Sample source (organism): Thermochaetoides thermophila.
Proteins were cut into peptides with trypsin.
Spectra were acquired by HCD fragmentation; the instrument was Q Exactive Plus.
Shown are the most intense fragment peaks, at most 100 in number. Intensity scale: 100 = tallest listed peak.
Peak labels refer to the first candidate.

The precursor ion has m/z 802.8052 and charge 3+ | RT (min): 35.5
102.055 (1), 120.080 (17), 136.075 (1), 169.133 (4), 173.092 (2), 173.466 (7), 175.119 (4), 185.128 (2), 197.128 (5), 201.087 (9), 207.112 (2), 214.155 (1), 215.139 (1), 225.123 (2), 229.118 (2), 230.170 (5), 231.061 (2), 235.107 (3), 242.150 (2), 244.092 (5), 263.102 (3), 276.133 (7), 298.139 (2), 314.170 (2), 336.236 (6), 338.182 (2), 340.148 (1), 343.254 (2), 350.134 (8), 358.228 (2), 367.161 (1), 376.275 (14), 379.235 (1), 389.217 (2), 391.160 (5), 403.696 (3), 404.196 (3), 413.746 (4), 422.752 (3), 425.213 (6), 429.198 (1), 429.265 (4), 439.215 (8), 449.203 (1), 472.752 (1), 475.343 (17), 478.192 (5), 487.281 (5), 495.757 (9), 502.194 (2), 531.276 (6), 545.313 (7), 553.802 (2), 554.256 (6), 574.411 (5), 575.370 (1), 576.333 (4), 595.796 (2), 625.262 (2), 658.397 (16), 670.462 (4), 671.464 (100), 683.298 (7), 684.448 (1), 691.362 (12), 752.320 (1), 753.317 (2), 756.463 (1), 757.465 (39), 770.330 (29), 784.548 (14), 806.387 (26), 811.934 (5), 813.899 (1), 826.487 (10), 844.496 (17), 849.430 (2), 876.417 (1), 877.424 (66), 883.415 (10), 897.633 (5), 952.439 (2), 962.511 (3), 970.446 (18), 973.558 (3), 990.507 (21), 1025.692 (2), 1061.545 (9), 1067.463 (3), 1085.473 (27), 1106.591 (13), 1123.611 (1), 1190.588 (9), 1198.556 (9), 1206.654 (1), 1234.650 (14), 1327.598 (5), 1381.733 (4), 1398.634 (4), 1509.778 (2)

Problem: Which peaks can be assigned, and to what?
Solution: {"120.08": "imm F", "169.13": "internal-PV-CO", "197.13": "internal-PV", "207.11": "internal-SF-CO", "214.16": "internal-QL-CO", "229.12": "internal-DI", "230.17": "intact tag", "235.11": "internal-SF", "242.15": "internal-QL", "244.09": "internal-DQ", "263.10": "internal-FD", "276.13": "internal-QF", "336.24": "y4²⁺", "343.25": "b1", "350.13": "internal-SFD", "376.28": "y1", "389.22": "internal-FQL", "391.16": "internal-FDQ", "449.20": "internal-VSFD", "475.34": "y2", "478.19": "internal-SFDQ", "545.31": "b3", "574.41": "y3", "658.40": "b4", "671.46": "y4", "757.47": "b5", "784.55": "y5", "826.49": "b6-H2O", "844.50": "b6", "897.63": "y6", "973.56": "b7-H2O", "1025.69": "y7", "1106.59": "b8", "1206.65": "a9", "1234.65": "b9", "1509.78": "b11"}

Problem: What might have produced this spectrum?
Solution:
1) [TMT6plex]-ISDIVSFDQFQLLPVVK[TMT6plex] (confidence 99%)

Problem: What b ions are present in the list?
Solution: b1, b3, b4, b5, b6, b8, b9 and b11.

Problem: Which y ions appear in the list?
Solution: y1, y2, y3, y4, y5, y6 and y7.

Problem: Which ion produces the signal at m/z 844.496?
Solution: For m/z 844.496, the assignment is b6: the first 6 residues (ISDIVS), charge 1+.

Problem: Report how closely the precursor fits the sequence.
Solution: The expected m/z is 802.8065, making the error -1.6 ppm.